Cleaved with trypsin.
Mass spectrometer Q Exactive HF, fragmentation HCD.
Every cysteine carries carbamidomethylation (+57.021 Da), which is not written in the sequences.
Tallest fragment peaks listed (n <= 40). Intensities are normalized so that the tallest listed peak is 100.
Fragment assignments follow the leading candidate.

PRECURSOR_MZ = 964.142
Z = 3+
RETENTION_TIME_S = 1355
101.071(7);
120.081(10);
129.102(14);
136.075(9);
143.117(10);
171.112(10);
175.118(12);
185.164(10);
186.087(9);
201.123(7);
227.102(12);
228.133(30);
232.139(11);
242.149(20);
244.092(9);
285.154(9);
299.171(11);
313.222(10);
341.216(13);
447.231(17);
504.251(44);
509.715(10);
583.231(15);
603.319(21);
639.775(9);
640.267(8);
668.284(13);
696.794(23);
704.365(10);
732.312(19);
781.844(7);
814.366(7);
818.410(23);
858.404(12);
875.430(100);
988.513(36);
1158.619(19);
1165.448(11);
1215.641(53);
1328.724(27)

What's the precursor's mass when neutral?
2889.404 Da, which is the difference m/z − 1.00728 multiplied by 3.

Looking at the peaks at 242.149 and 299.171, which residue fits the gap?
Observed 57.022, residue mass 57.021, matched to glycine (G).

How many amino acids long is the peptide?
It has 32 residues.

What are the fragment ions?
175.118 is y1 +R | 232.139 is y2 +G | 447.231 is y5 +GGT | 504.251 is y6 +G | 603.319 is y7 +V | 704.365 is y8 +T | 818.410 is y9 +N | 875.430 is y10 +G | 988.513 is y11 +L | 1158.619 is y13 +GL | 1215.641 is y14 +G | 1328.724 is y15 +I | 242.149 is b2 +IQ | 299.171 is b3 +G | 814.366 is b9 | 1165.448 is b12 +M[+15.9949]GM[+15.9949] | 858.404 is y10-17 | 143.117 is internal-IG-28 | 171.112 is internal-IG | 186.087 is internal-QG | 201.123 is internal-TV | 228.133 is internal-IGG | 244.092 is internal-GGE | 285.154 is internal-LGN | 341.216 is internal-GAVI | 101.071 is imm Q

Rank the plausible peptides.
IQGGEGSNAM[+15.9949]GM[+15.9949]IGGAVIGGLLGNTVGGGTGR (0.99)

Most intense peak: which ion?
Assignment for m/z 875.430: y10, i.e. the last 10 residues (GNTVGGGTGR), charge 1+.

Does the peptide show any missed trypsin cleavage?
Zero missed sites.

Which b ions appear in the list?
b2, b3, b9 and b12.